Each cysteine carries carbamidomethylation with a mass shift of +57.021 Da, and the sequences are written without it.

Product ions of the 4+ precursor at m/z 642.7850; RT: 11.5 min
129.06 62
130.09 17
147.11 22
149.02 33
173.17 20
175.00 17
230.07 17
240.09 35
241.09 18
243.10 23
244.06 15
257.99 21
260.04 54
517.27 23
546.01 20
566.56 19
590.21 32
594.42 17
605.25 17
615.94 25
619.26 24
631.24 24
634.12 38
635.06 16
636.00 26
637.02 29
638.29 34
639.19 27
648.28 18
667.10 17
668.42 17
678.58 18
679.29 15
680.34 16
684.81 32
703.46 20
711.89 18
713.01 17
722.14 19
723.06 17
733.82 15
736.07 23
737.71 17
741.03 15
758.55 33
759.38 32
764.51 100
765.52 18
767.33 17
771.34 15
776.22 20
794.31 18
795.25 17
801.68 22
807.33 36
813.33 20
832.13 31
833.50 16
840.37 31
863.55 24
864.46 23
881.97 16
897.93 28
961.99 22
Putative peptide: MQQEEQDQEQDKEKDEFNAAK 0.99
Modified residues: none
Calculated mass: 2567.1082 Da
Precursor mass error: +1.1 ppm
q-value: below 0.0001
Observed mass: 2567.111 Da
Assigned peaks: y(1) (147.11), y(6) (679.29), y(7) (794.31), y(10)++ (590.21), y(11)++ (648.28), y(12)++ (711.89), y(14)++ (840.37), y(15)++ (897.93), y(16)++ (961.99), y(17)+++ (684.81), y(20)+++ (813.33), b(2) (260.04), b(4) (517.27), y(1)-H2O (129.06), b(2)-NH3 (243.10), y(13)++ or y(7)-H2O (776.22)

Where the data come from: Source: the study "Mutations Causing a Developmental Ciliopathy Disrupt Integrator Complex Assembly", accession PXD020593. Species listed for the study: Drosophila melanogaster and Homo sapiens. Sample details: strain: S2. Protein cleavage by trypsin. MS/MS acquired on Orbitrap Fusion. Fragments were measured at unit resolution, so match them within 0.5 m/z.